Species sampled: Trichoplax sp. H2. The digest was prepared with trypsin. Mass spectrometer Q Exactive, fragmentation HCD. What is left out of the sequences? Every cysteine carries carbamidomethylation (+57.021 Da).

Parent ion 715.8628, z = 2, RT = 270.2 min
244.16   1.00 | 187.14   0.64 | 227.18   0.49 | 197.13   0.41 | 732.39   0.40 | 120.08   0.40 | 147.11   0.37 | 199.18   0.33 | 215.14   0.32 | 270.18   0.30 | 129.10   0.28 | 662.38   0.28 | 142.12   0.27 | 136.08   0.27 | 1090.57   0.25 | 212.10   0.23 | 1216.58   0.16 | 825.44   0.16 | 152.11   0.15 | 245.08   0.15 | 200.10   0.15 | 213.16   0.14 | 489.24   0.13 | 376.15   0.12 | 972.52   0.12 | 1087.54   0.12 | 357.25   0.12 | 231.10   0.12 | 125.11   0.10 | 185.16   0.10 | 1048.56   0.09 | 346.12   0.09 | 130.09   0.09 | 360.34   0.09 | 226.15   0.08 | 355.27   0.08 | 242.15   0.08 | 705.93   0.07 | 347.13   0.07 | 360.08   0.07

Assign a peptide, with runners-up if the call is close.
LTEDFYGTFLPK
Confidence in the match: almost certain, 99%
Could also be: none

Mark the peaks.
244.16 y2
187.14 a2
197.13 b2-H2O
120.08 imm(F)
147.11 y1
215.14 b2
129.10 y1-H2O
662.38 y6
136.08 imm(Y)
1216.58 y10
825.44 y7
245.08 int. ED
972.52 y8
1087.54 y9
357.25 y3
231.10 int. TE
346.12 int. TED
130.09 y1-NH3
226.15 y2-H2O

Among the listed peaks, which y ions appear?
y1, y2, y3, y6, y7, y8, y9 and y10.

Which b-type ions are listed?
b2.

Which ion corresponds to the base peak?
The ion observed at m/z 244.16 is y2. It represents the last 2 residues (PK), charge 1+.

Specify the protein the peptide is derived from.
Uncharacterized protein (TRIADDRAFT_64073, B3S2F6, Trichoplax adhaerens), residues 119 to 130.